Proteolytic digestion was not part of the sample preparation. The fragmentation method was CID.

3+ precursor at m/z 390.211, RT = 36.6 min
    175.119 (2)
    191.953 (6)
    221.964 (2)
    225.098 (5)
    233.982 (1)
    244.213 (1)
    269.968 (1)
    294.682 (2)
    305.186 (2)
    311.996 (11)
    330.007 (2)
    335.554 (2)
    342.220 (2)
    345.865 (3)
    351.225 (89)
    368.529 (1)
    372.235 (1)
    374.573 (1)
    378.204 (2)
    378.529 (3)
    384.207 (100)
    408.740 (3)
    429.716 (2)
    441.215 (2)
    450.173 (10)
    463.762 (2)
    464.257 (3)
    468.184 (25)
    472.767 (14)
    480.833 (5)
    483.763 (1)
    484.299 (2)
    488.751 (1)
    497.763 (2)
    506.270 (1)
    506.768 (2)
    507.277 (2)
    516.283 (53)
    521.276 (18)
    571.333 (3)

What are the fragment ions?
y1 +R	175.119
y5++	294.682
y6++ +L	351.225
y7++ +D	408.740
y8++ +Q	472.767
y9++ +S	516.283
b2 +HS	225.098
b4 +QD	468.184
b8++	441.215
y4-NH3	484.299
y5-NH3	571.333
y6-H2O++	342.220
y8-H2O++	463.762
y8-NH3++	464.257
y9-H2O++	507.277
b4-H2O	450.173
b9-H2O++	488.751
p-H2O+++	384.207

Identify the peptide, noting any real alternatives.
HSQDLSGRLR
Confidence: 0.99